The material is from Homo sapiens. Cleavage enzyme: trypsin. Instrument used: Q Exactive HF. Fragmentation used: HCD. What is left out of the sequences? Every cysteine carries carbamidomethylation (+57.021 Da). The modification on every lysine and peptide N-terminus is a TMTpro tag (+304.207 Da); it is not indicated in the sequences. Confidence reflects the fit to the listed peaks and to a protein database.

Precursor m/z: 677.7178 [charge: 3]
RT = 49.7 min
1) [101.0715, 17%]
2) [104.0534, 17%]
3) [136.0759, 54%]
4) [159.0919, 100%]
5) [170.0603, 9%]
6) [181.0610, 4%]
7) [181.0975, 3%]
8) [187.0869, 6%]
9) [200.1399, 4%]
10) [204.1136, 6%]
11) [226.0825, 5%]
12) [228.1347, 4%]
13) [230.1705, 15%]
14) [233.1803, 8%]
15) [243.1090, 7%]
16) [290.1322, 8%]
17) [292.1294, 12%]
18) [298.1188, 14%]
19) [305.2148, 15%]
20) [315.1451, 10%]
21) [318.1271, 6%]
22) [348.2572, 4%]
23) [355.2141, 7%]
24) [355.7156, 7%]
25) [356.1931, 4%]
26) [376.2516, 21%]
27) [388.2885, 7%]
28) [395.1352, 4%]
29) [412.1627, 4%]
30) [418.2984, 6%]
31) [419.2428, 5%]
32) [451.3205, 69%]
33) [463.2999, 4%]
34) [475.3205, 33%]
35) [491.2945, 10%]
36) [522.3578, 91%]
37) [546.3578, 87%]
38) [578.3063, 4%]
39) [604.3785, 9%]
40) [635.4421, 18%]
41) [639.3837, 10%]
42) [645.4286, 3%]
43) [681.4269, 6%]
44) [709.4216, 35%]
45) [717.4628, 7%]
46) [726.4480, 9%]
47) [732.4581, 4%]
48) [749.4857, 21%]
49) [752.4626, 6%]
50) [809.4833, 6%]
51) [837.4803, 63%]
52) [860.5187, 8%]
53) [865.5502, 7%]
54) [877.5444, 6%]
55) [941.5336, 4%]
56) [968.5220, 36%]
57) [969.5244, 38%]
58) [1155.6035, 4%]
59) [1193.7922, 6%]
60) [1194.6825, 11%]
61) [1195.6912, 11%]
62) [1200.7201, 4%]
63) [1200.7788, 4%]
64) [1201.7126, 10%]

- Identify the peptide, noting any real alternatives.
  AVAYQMWQNLAK - near certain, 99%

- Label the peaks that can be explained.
  451.3205 = y1; 522.3578 = y2; 635.4421 = y3; 749.4857 = y4; 877.5444 = y5; 376.2516 = b1; 475.3205 = b2; 546.3578 = b3; 709.4216 = b4; 837.4803 = b5; 968.5220 = b6; 732.4581 = y4-NH3; 860.5187 = y5-NH3; 348.2572 = a1; 681.4269 = a4; 809.4833 = a5; 200.1399 = int NL-CO; 228.1347 = int NL; 243.1090 = int QN; 290.1322 = int MW-CO; 292.1294 = int YQ; 315.1451 = int WQ; 318.1271 = int MW; 356.1931 = int QNL; 101.0715 = imm(Q); 104.0534 = imm(M); 136.0759 = imm(Y); 159.0919 = imm(W); 305.2148 = cleaved tag; 969.5244 = b6 M+1

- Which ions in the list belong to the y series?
  y1, y2, y3, y4 and y5.

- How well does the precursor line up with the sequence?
  The error is +2.3 ppm, given a calculated m/z of 677.7162.